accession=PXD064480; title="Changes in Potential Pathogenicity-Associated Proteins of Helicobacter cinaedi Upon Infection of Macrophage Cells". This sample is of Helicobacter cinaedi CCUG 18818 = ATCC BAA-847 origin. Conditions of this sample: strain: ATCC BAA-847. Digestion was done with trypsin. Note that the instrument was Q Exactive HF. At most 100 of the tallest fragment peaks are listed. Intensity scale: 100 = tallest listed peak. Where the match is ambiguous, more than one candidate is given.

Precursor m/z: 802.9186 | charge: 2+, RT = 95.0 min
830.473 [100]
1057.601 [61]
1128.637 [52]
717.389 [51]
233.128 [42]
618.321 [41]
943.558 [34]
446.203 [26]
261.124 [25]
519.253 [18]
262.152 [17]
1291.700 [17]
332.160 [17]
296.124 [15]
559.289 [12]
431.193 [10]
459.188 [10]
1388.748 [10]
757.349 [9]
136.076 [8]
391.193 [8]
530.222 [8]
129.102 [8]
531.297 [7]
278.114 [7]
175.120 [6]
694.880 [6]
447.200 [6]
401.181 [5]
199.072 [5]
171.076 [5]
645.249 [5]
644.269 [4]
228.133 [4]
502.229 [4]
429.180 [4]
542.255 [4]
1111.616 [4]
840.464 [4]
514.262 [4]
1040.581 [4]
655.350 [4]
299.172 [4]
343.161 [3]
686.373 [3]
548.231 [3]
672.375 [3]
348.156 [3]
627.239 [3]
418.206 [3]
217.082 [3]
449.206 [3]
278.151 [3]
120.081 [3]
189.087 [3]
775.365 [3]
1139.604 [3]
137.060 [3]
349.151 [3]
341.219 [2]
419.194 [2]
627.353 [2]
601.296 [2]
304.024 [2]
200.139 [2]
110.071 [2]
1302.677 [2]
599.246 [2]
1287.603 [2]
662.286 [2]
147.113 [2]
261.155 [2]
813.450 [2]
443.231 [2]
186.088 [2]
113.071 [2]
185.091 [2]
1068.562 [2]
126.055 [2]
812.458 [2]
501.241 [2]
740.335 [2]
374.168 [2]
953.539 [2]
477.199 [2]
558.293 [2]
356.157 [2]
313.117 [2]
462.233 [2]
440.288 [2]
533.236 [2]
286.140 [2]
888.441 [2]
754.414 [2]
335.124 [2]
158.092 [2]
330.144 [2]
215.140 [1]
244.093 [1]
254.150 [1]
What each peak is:
| m/z | ion |
|---|---|
| 175.120 | y1 |
| 262.152 | y2 |
| 391.193 | y3 |
| 519.253 | y4 |
| 618.321 | y5 |
| 717.389 | y6 |
| 830.473 | y7 |
| 943.558 | y8 |
| 1057.601 | y9 |
| 1128.637 | y10 |
| 1291.700 | y11 |
| 1388.748 | y12 |
| 694.880 | y12(2+) |
| 217.082 | b2 |
| 477.199 | b4 |
| 548.231 | b5 |
| 775.365 | b7 |
| 888.441 | b8 |
| 158.092 | y1-17 |
| 374.168 | y3-17 |
| 501.241 | y4-18 |
| 502.229 | y4-17 |
| 601.296 | y5-17 |
| 812.458 | y7-18 |
| 813.450 | y7-17 |
| 1040.581 | y9-17 |
| 1111.616 | y10-17 |
| 686.373 | y12-17(2+) |
| 199.072 | b2-18 |
| 296.124 | b3-18 |
| 459.188 | b4-18 |
| 530.222 | b5-18 |
| 644.269 | b6-18 |
| 645.249 | b6-17 |
| 757.349 | b7-18 |
| 189.087 | a2 |
| 286.140 | a3 |
| 449.206 | a4 |
| 185.091 | SP internal |
| 186.088 | AN internal |
| 200.139 | NI-28 internal |
| 228.133 | NI internal |
| 233.128 | PY-28 internal |
| 261.124 | PY internal |
| 299.172 | ANI internal |
| 330.144 | SPY-18 internal |
| 332.160 | PYA internal |
| 341.219 | NIL internal |
| 348.156 | SPY internal |
| 349.151 | YAN internal |
| 419.194 | SPYA internal |
| 440.288 | NILV internal |
| 446.203 | PYAN internal |
| 462.233 | YANI internal |
| 559.289 | PYANI internal |
| 672.375 | PYANIL internal |
| 136.076 | immonium Y |
Matches:
1. ESPYANILVVQESR, high
PTMs: none | Molecular formula: C70H113N19O24 | Calculated monoisotopic mass: 1603.8206 Da | Mass error: +1.3 ppm | Share of listed intensity explained: 84% | Cleavages seen: 12 of 13 | Organism: Helicobacter cinaedi | Residues whose order the peaks leave open: E1-S2